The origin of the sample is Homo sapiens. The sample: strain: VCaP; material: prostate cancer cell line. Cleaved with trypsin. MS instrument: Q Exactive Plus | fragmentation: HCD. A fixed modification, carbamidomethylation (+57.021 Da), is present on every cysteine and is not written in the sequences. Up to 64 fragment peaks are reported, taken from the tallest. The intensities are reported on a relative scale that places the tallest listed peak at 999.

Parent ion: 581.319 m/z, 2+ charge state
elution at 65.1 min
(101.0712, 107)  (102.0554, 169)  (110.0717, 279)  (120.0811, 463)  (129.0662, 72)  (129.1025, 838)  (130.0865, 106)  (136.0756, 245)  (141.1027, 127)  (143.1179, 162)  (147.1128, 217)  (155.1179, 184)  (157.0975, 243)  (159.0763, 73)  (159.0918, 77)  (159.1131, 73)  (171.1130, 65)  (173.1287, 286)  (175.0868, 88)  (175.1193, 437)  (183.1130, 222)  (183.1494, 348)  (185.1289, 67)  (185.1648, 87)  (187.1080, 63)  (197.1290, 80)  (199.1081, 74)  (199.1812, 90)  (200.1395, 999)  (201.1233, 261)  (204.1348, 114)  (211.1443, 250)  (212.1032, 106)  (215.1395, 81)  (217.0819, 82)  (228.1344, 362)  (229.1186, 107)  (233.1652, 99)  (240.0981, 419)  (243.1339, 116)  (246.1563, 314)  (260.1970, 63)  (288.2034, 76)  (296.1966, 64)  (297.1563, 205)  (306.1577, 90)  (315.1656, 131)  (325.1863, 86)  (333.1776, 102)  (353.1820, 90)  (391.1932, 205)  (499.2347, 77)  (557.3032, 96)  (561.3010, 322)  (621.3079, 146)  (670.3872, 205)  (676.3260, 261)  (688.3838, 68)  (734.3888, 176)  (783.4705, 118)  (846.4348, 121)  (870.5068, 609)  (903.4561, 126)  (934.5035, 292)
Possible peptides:
1. NISLIIM(+15.99)DAR: very strong, 99%
Mods: oxidation on M7
Monoisotopic mass: 1160.6223 Da
Species: Homo sapiens
Marked peaks:
175.1193,y1
200.1395,a2
228.1344,b2
246.1563,y2
297.1563,b3-H2O
315.1656,b3
557.3032,y5-CH4SO
621.3079,y5
670.3872,y6-CH4SO
734.3888,y6
783.4705,y7-CH4SO
870.5068,y8-CH4SO
934.5035,y8